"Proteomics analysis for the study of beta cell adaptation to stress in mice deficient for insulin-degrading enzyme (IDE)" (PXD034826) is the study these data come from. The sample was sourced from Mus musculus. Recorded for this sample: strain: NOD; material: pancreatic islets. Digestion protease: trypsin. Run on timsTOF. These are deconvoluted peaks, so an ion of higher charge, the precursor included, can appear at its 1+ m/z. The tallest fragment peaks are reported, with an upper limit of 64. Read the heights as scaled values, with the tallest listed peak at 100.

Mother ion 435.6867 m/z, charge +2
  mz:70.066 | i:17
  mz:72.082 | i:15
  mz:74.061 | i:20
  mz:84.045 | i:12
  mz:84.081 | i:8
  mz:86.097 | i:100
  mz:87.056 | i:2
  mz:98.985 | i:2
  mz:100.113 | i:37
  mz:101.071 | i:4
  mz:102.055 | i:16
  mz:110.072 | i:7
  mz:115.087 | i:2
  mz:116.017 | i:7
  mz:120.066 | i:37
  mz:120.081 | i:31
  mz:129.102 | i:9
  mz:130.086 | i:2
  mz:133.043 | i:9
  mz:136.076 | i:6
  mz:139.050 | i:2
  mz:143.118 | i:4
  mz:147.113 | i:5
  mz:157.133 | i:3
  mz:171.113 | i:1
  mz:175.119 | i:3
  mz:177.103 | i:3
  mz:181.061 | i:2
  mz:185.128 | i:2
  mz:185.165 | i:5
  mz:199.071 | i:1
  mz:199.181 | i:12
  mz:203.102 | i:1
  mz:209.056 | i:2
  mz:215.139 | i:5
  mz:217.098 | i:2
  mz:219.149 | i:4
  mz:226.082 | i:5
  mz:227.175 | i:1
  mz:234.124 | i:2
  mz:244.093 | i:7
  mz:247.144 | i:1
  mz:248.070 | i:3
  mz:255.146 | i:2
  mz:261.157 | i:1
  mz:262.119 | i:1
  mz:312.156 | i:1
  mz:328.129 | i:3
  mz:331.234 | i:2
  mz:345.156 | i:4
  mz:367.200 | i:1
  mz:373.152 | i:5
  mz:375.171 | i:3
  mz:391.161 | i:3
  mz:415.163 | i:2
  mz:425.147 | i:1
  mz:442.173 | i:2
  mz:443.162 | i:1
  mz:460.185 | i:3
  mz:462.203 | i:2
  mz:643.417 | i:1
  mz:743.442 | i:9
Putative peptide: ENFSC[Carbamidomethyl]LT, likely
Ion assignments: Imm-L/I = 86.097, y1 = 120.066, Imm-F = 120.081, Imm-T = 74.061, a1 = 102.055, Imm-E-H2O = 84.045, Imm-C(cam) = 133.043, b2 = 244.093, b3-H2O = 373.152, y2-H2O = 215.139, b2-H2O = 226.082, b3 = 391.161, internal SC[Carbamidomethyl] = 248.070, y3-H2O = 375.171, b4-H2O = 460.185, Imm-N = 87.056, y4-H2O = 462.203, internal NF-CO = 234.124, internal NF = 262.119